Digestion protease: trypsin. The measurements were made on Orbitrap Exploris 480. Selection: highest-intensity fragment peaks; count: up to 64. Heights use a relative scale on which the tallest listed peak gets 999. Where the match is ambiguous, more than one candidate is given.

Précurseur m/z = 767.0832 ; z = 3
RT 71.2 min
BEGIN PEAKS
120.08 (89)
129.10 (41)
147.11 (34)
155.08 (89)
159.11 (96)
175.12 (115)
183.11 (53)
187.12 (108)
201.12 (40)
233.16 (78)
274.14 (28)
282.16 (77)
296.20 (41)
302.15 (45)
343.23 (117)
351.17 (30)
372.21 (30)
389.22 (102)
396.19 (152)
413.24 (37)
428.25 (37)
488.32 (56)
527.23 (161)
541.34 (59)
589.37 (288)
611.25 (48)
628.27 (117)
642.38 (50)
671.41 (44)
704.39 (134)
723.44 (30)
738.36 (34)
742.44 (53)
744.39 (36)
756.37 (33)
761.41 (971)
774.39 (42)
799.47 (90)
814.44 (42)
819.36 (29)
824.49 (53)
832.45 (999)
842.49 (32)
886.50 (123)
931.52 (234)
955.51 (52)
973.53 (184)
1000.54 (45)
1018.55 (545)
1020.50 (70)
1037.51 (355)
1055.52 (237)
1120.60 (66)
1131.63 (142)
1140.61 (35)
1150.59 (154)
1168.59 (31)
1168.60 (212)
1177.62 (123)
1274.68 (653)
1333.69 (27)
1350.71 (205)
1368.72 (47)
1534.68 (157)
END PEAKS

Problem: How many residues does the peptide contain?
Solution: Residue count: 22.

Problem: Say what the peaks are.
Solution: {"y8": 832.45, "y7": 761.41, "y10": 1018.55, "b10-H2O": 1037.51, "y5": 589.37, "b10": 1055.52, "y9": 931.52, "b11": 1168.60, "b13-H2O": 1350.71, "b5": 527.23, "b11-H2O": 1150.59, "b4": 396.19, "y11": 1131.63, "y6": 704.39, "b6": 628.27, "y1": 175.12, "y4": 488.32, "a2": 183.11, "b6-NH3": 611.25, "b13": 1368.72, "y10-H2O": 1000.54, "y8-H2O": 814.44, "int IS": 201.12, "int PTTI": 413.24, "int TKPT": 428.25, "y7-NH3": 744.39, "a11": 1140.61, "b7-H2O": 738.36, "b7": 756.37}

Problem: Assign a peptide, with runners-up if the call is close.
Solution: (pyro)-QVANMTKPTTIISVAGDTVTLR
Match probability: 99%
Probably co-isolated: FLPGFSSGASQLPVK/2 at m/z 767.92, with y1 147.11, y3 343.23, y6 671.41, y8 799.47, y9 886.50, y10 973.53, y11 1120.60, y12 1177.62, y13 1274.68